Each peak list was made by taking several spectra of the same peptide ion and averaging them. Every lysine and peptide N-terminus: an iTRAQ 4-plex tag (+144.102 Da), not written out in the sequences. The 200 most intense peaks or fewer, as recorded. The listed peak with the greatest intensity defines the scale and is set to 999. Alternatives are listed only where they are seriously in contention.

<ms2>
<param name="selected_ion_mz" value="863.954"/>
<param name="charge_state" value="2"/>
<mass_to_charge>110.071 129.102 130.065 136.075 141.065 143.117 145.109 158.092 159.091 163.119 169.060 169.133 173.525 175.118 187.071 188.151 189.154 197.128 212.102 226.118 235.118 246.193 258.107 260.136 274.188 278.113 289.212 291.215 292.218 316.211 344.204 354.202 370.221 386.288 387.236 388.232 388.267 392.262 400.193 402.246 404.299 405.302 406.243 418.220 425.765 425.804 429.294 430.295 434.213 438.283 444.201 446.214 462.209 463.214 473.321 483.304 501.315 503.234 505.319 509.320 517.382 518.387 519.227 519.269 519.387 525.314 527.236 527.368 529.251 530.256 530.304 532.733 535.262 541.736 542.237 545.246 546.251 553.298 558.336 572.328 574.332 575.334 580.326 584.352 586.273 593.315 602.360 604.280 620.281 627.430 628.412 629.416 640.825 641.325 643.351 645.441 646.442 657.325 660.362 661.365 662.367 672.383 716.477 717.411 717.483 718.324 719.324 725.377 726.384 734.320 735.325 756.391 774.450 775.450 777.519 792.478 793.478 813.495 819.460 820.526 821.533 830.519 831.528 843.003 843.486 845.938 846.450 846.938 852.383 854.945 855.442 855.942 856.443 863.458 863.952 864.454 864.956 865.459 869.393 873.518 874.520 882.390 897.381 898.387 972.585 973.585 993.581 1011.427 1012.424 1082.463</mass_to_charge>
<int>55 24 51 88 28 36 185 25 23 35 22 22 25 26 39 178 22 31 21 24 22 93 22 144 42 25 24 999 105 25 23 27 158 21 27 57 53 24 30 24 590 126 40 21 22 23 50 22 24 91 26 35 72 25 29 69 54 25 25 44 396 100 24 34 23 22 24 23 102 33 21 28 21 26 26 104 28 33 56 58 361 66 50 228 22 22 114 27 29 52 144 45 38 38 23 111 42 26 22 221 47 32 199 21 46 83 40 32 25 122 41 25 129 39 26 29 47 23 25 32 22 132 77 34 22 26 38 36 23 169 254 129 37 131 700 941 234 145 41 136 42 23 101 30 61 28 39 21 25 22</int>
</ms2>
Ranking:
#1 DW[Oxidation]TGNYNAQLLK: near certain
Mods: oxidation on W2 | Calculated monoisotopic mass: 1725.8930 Da | Bond coverage: 10 of 11 | Protein: Glideosome-associated protein 50 (GAP50, Q8I2X3) | Protein positions: 107-118 | Species: Plasmodium falciparum
Matched peaks: y1 291.215, precursor++ M+1 864.454, precursor++ 863.952, y2 404.299, y3 517.382, precursor-NH3++ 855.442, precursor++ M+2 864.956, y5 716.477, intact tag 145.109, precursor-H2O++ 854.945, precursor++ M+3 865.459, y4-NH3 628.412, b1 260.136, y6 830.519, precursor-NH3++ M+1 855.942, y2 M+1 405.302, b5 734.320, y4 645.441, y1 M+1 292.218, b3-H2O 545.246, b6 897.381, y3 M+1 518.387, Y immonium 136.075, y6 M+1 831.528, b2 462.209, y4-H2O 627.430, y5 M+1 717.483, y4-NH3 M+1 629.416, y4 M+1 646.442, y1-NH3 274.188, a6 869.393, b5 M+1 735.325, y7 993.581, precursor-NH3++ M+2 856.443, y11-H2O++ 725.377, b6 M+1 898.387, b4 620.281, b3-H2O M+1 546.251, b2-H2O 444.201, int NY 278.113, b7 M+1 1012.424, b2 M+1 463.214, a2 434.213, y3 M+2 519.387, W immonium 159.091, y6-NH3 813.495, b8 1082.463, b7 1011.427, a3 535.262, y2-H2O 386.288

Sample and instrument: The biological material was derived from Plasmodium falciparum. Fragmented using HCD.